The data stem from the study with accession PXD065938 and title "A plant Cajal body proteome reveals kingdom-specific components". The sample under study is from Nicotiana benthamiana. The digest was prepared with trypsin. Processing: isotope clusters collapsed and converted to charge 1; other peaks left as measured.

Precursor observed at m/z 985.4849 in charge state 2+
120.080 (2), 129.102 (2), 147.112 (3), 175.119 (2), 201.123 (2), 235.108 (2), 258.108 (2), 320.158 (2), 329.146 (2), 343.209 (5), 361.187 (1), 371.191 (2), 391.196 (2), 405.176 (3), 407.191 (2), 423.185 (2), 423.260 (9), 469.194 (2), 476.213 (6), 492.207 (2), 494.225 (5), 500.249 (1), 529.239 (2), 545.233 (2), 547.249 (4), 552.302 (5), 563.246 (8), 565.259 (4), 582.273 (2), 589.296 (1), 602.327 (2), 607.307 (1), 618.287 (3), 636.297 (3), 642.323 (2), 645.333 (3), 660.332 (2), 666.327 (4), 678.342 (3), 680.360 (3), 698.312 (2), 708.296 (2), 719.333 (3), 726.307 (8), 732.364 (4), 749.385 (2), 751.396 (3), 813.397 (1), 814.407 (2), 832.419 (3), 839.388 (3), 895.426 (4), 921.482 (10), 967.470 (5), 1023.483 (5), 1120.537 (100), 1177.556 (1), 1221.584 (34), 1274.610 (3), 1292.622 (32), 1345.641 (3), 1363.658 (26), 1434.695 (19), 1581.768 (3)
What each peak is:
120.080  Imm-F
175.119  y1
201.123  b2
235.108  internal AY
320.158  internal TFA
343.209  y3
361.187  internal FAAA
371.191  b4-H2O
391.196  internal TFAA
407.191  internal STFA
423.185  internal SSTF
476.213  internal PGAYS
563.246  internal PGAYSS
589.296  b6-H2O
607.307  b6
645.333  y6
660.332  b7-H2O
678.342  b7
732.364  y7
749.385  b8
832.419  b9-H2O
895.426  y8
1023.483  y10
1120.537  y11
1221.584  y12
1274.610  y13-H2O
1292.622  y13
1345.641  y14-H2O
1363.658  y14
1434.695  y15
1581.768  y16
Interpretation: ISSTFAAATPGAYSSSQPAR
Certainty: firm, 99%
PTMs: none
Monoisotopic mass: 1968.9541 Da
Precursor mass error: +0.6 ppm
Bond coverage: 13 of 19
Precursor neutral mass: 1968.955 Da
Order not fixed by the main ion series: I1-S2, S3-T4, G11-A12, S15-Q17, P18-A19